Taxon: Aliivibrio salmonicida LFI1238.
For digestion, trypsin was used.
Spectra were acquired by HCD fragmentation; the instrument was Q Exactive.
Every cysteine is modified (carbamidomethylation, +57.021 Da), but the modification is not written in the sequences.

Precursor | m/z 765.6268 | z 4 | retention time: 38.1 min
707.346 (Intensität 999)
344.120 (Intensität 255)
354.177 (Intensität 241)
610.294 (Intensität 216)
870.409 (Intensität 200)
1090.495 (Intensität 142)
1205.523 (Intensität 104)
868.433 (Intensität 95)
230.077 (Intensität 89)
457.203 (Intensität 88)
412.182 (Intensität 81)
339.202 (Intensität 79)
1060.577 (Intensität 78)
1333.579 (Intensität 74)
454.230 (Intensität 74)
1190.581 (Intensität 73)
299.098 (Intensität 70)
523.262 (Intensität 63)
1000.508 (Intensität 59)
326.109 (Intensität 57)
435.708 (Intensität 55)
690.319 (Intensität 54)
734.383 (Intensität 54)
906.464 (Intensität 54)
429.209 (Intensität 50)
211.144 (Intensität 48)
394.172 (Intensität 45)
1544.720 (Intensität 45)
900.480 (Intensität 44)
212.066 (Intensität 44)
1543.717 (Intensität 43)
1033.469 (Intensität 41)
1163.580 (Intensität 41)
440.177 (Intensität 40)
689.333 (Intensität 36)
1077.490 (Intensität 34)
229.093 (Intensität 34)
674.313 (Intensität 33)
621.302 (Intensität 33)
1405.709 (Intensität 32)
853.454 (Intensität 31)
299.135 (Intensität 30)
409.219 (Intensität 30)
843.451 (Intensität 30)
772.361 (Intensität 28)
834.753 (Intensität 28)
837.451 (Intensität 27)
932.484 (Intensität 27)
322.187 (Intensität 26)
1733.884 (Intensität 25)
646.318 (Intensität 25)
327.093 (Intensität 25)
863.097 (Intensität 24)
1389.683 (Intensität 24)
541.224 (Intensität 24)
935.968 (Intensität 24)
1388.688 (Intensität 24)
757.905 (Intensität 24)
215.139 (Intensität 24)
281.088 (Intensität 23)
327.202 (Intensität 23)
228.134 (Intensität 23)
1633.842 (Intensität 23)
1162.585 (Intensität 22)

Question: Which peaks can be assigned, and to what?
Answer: 322.187 [y2 +FR], 409.219 [y3 +S], 523.262 [y4 +N], 610.294 [y5 +S], 707.346 [y6 +P], 354.177 [y6^2+], 870.409 [y7 +Y], 435.708 [y7^2+], 1033.469 [y8 +Y], 1090.495 [y9 +G], 1205.523 [y10 +D], 1333.579 [y11 +Q], 1543.717 [y13 +PI], 772.361 [y13^2+], 834.753 [y21^3+], 868.433 [y22^3+ +T], 230.077 [b3 +DGG], 344.120 [b4 +N], 457.203 [b5 +I], 1077.490 [b10], 1190.581 [b11 +L], 1388.688 [b13 +PT], 689.333 [y6-H2O], 690.319 [y6-NH3], 212.066 [b3-H2O], 326.109 [b4-H2O], 327.093 [b4-NH3], 440.177 [b5-NH3], 541.224 [b6-NH3], 429.209 [a5], 1162.585 [a11], 211.144 [internal LP], 215.139 [internal IT], 228.134 [internal NI], 229.093 [internal GGN], 299.135 [internal PSN], 327.202 [internal PTK], 339.202 [internal PIQ], 454.230 [internal PIQD], 674.313 [internal PIQDGY], 1389.683 [b13 M+1], 1544.720 [y13 M+1]

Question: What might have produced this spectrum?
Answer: DGGNITTFDRLPTKPIQDGYYPSNSFR - 0.99

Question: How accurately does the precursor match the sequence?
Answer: The theoretical m/z is 765.6269, which gives an error of -0.1 ppm.

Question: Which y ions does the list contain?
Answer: y2, y3, y4, y5, y6, y7, y8, y9, y10, y11, y13, y21 and y22.